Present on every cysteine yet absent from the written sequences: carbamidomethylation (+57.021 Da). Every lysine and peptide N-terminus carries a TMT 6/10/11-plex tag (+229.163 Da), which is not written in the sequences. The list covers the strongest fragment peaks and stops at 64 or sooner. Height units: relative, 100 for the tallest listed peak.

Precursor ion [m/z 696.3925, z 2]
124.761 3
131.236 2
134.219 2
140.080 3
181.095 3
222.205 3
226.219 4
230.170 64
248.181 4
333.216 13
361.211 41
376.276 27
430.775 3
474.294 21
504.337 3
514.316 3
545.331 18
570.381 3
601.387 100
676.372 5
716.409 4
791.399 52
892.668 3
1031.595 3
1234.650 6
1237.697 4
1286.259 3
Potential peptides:
#1 MIAMDPQK (prob. 99%)
Calculated mass: 1390.7718 Da
Mass error: -1.0 ppm
Bonds covered: 7 of 7
Source protein: Serine/threonine-protein kinase/endoribonuclease IRE1 (ERN1, O75460)
Location: 812-819
Organism: Homo sapiens
Observed mass: 1390.770 Da
Residues the ladder does not order: none
Assignments: 230.170 = tag ion; 333.216 = a1; 361.211 = b1; 376.276 = y1; 474.294 = b2; 504.337 = y2; 545.331 = b3; 601.387 = y3; 676.372 = b4; 716.409 = y4; 791.399 = b5

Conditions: Sample species: Homo sapiens. Sample details: material: lysate mix of HEK293, K-562, HepG2 cells and placenta; method: kinobeads pull-down, TMT labelled. Enzyme used for proteolysis: trypsin.